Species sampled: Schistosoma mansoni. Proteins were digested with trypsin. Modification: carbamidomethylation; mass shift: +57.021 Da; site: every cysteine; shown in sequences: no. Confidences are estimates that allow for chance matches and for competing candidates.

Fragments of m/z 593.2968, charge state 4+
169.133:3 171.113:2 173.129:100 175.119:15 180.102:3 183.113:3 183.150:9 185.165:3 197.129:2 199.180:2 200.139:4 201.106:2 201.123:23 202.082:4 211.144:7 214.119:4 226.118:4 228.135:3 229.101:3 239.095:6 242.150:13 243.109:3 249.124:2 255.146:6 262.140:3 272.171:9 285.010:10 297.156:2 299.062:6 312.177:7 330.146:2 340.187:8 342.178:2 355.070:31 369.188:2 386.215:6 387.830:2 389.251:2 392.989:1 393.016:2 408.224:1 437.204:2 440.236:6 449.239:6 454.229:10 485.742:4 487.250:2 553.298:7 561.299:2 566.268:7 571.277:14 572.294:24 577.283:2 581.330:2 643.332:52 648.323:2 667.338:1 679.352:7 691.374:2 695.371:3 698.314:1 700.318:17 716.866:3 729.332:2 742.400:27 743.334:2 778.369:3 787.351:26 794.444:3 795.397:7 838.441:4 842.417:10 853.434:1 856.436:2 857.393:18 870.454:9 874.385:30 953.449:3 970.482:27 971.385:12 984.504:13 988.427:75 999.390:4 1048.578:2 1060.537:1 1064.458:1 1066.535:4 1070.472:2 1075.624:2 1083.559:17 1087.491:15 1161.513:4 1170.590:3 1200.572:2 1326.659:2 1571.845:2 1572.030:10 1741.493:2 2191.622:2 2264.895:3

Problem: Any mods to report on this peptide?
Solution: No, none.

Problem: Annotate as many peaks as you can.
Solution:
| m/z | ion |
|---|---|
| 175.119 | y1 |
| 312.177 | y2 |
| 440.236 | y3 |
| 571.277 | y4 |
| 700.318 | y5 |
| 787.351 | y6 |
| 874.385 | y7 |
| 988.427 | y8 |
| 330.146 | y8(3+) |
| 1087.491 | y9 |
| 1200.572 | y10 |
| 201.123 | b2 |
| 1170.590 | b10 |
| 1070.472 | y9-17 |
| 183.113 | b2-18 |
| 577.283 | b10-17(2+) |
| 173.129 | a2 |
| 200.139 | LN-28 internal |
| 202.082 | NS internal |
| 214.119 | VN internal |
| 228.135 | LN internal |
| 242.150 | QL internal |
| 342.178 | LNN internal |

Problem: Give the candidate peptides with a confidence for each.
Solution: SLLNNSHLYQLVNSSEMQHR (99%)

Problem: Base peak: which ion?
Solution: m/z 173.129 is a2: the first 2 residues (SL), charge 1+, minus CO.

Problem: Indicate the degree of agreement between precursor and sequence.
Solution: Theoretical m/z 593.2959; mass error +1.5 ppm.

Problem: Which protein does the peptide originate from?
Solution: Dihydrolipoyl dehydrogenase (G4VCN8), residues 78 to 97.

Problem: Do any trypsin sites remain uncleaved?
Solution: None present.